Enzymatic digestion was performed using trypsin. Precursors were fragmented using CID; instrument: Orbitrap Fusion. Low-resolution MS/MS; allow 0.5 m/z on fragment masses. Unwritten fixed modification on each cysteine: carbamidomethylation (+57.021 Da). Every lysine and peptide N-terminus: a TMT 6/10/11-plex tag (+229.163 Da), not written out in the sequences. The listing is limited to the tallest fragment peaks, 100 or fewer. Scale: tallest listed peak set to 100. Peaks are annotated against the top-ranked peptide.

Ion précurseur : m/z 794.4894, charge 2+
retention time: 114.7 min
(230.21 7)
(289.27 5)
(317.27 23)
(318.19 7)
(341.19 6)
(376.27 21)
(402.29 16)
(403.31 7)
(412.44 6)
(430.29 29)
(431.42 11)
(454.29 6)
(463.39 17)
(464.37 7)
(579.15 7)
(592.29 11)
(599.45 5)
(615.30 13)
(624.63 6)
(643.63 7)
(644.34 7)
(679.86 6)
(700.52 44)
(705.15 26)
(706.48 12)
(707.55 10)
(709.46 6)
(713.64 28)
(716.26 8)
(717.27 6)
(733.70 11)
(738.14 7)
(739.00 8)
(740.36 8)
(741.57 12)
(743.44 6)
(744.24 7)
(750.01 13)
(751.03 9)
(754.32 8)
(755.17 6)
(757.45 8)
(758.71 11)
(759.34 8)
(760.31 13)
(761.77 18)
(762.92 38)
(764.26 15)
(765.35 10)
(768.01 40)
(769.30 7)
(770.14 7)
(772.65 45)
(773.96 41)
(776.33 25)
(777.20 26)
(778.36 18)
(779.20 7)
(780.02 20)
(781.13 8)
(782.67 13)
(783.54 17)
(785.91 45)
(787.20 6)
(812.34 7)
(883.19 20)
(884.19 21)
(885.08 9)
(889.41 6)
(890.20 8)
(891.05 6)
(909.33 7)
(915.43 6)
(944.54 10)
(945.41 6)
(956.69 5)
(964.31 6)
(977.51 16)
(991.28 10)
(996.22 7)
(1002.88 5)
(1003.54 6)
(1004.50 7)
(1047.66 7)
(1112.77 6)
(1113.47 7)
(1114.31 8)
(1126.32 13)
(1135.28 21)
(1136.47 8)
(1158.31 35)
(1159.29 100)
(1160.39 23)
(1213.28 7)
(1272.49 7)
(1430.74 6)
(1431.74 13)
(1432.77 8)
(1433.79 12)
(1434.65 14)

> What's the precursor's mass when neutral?
Take the m/z, subtract 1.00728, multiply what remains by 2, and you get 1586.964 Da.

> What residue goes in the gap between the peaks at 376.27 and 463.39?
The separation is 87.12, consistent with serine (S) at residue mass 87.03.

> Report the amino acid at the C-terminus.
K (lysine).

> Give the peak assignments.
m/z 376.27: y1
m/z 463.39: y2
m/z 592.29: y3
m/z 705.15: y4
m/z 776.33: y5
m/z 889.41: y6
m/z 1158.31: y9
m/z 317.27: b1
m/z 430.29: b2
m/z 812.34: b6
m/z 759.34: y5-NH3
m/z 289.27: a1
m/z 402.29: a2
m/z 785.91: precursor-H2O++
m/z 431.42: b2 M+1
m/z 464.37: y2 M+1

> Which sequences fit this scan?
SIPATLALESK
Certainty: very high, 99%
Alternatives: nothing close

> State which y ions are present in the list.
y1, y2, y3, y4, y5, y6 and y9.

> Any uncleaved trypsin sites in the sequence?
Missed sites: 0.

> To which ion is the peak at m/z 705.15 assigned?
That peak, m/z 705.15, is y4: the last 4 residues (LESK), charge 1+.